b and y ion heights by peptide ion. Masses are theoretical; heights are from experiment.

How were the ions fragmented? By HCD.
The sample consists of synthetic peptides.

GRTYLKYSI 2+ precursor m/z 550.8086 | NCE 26
132.102	321 "y1"
219.134	599 "y2"
382.197	172 "y3"
441.745	999 "b7(2+)"
485.261	869 "b8(2+)"
591.325	462 "b5"
719.420	957 "b6"
882.483	561 "b7"

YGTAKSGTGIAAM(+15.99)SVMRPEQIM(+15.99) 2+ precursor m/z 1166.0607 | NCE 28
322.140	153 "b3"
393.177	258 "b4"
521.272	363 "b5"
608.304	212 "b6"
633.291	166 "y5"
766.373	252 "b8"
789.392	142 "y6"
920.433	238 "y7"
936.479	250 "b10"
962.966	206 "b19(2+)"
969.976	238 "y18(2+)"
1007.516	299 "b11"
1026.996	262 "b20(2+)"
1083.538	999 "b21(2+)"
1084.529	165 "y21(2+)"
1324.606	212 "y11"
1395.643	253 "y12"
1565.748	175 "y14"

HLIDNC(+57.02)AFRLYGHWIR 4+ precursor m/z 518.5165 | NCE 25
175.119	62 "y1"
251.150	502 "b2"
288.203	94 "y2"
297.156	58 "b5(2+)"
306.174	204 "y4(2+)"
364.234	64 "b3"
474.282	622 "y3"
479.261	121 "b4"
531.602	299 "y12(3+)"
533.261	290 "b13(3+)"
607.639	999 "y14(3+)"
624.343	335 "y9(2+)"
645.333	374 "y15(3+)"
659.862	316 "y10(2+)"
730.859	567 "b12(2+)"
799.388	220 "b13(2+)"
854.412	594 "y13(2+)"

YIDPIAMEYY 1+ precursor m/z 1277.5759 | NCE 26
182.081	12 "y1"
277.155	23 "b2"
345.145	81 "y2"
392.182	167 "b3"
474.187	24 "y3"
489.234	217 "b4"
602.318	266 "b5"
605.228	49 "y4"
673.356	646 "b6"
676.265	69 "y5"
804.396	642 "b7"
886.401	579 "y7"
933.439	999 "b8"
1001.428	110 "y8"
1096.502	531 "b9"

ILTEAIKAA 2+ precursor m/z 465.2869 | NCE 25
161.092	53 "y2"
227.175	447 "b2"
289.187	139 "y3"
301.679	3 "y6(2+)"
328.223	59 "b3"
352.203	119 "y7(2+)"
385.245	5 "b7(2+)"
402.271	66 "y4"
408.745	36 "y8(2+)"
420.763	19 "b8(2+)"
457.266	13 "b4"
473.308	171 "y5"
528.303	50 "b5"
602.351	153 "y6"
641.387	25 "b6"
703.398	999 "y7"
769.482	8 "b7"
816.483	147 "y8"
840.519	14 "b8"

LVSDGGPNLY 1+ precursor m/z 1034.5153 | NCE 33
182.081	51 "y1"
213.160	98 "b2"
295.165	82 "y2"
300.192	26 "b3"
409.208	51 "y3"
415.219	43 "b4"
472.240	47 "b5"
506.261	999 "y4"
529.262	142 "b6"
563.282	150 "y5"
620.304	81 "y6"
735.331	29 "y7"
740.357	336 "b8"
822.363	94 "y8"
853.441	259 "b9"
921.431	23 "y9"

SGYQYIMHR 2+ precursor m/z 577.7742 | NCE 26
145.061	31 "b2"
175.119	195 "y1"
308.124	226 "b3"
312.178	245 "y2"
360.187	17 "y5(2+)"
424.216	146 "y6(2+)"
436.183	189 "b4"
443.218	545 "y3"
505.747	310 "y7(2+)"
534.258	170 "y8(2+)"
556.302	578 "y4"
599.246	189 "b5"
712.330	77 "b6"
719.366	999 "y5"
843.371	30 "b7"
847.424	514 "y6"
980.429	59 "b8"
1010.488	49 "y7"
1067.509	5 "y8"